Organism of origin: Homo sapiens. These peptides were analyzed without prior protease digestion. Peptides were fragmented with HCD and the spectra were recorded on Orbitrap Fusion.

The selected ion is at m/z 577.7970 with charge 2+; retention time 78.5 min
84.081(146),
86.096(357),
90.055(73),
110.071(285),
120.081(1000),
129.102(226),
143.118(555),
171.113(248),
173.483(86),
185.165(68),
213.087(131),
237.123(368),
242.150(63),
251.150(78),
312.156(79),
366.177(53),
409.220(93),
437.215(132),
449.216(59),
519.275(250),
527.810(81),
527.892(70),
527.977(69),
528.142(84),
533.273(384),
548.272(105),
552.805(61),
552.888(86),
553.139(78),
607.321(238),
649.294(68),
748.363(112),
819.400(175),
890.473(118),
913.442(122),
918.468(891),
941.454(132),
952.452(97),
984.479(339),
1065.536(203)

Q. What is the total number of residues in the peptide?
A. It contains 11 residues.

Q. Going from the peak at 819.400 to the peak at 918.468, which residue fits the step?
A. The match is valine (V): gap 99.068, residue mass 99.068.

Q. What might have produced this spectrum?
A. GLADLHPDVFA
Reliability: almost certain
Runners-up: none in contention

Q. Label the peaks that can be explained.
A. {"F immonium": 120.081, "b9": 918.468, "a2": 143.118, "b10++": 533.273, "y2": 237.123, "L/I immonium": 86.096, "y9": 984.479, "H immonium": 110.071, "b2": 171.113, "b6": 607.321, "b10": 1065.536, "b8": 819.400, "ADLH internal": 437.215, "PD internal": 213.087, "y8": 913.442, "a9": 890.473, "y5": 548.272, "PDV internal": 312.156, "LH internal": 251.150, "y1": 90.055, "b3": 242.150, "HPDV internal": 449.216, "DLH internal": 366.177}

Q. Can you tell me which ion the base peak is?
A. What appears at m/z 120.081 is F immonium, namely the immonium ion of phenylalanine.

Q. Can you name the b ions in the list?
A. b2, b3, b6, b8, b9 and b10.

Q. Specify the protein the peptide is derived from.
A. Large ribosomal subunit protein uL4m (MRPL4, Q9BYD3), residues 78 to 88.

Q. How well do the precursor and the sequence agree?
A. The calculated m/z comes out at 577.7957, for an error of +2.3 ppm.